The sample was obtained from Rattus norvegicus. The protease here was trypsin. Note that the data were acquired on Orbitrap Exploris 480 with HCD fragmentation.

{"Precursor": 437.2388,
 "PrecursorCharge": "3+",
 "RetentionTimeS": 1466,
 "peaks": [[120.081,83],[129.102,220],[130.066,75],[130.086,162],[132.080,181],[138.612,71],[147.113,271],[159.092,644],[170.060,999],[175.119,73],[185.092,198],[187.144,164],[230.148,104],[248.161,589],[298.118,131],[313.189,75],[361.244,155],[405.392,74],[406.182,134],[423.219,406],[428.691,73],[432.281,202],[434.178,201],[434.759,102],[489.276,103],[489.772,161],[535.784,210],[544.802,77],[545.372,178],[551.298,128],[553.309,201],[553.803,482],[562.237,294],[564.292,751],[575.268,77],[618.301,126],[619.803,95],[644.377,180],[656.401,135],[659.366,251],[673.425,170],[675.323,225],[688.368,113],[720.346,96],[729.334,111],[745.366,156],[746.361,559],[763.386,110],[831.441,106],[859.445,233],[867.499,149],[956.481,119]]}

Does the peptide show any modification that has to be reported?
No modifications to list.

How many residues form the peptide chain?
Its length is 11 residues.

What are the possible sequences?
  WQQGHQLAITK (confident)

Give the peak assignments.
y1-H2O+ (129.10), y1-NH3+ (130.09), y1+ (147.11), Imm-W (159.09), y2-H2O+ (230.15), y2+ (248.16), b2-NH3+ (298.12), QLA internal (313.19), y3+ (361.24), y4+ (432.28), y9-H2O++ (489.28), y9-NH3++ (489.77), y5+ (545.37), y10-H2O++ (553.31), y10-NH3++ (553.80), y6-NH3+ (656.40), y6+ (673.43), y8+ (867.50)

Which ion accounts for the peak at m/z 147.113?
m/z 147.113 is identified as y1+, representing the last residue (K), charge 1+.

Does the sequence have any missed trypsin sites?
No, none.

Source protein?
Mitochondrial ribonuclease P catalytic subunit (Prorp, B5DF07), residues 520 to 530.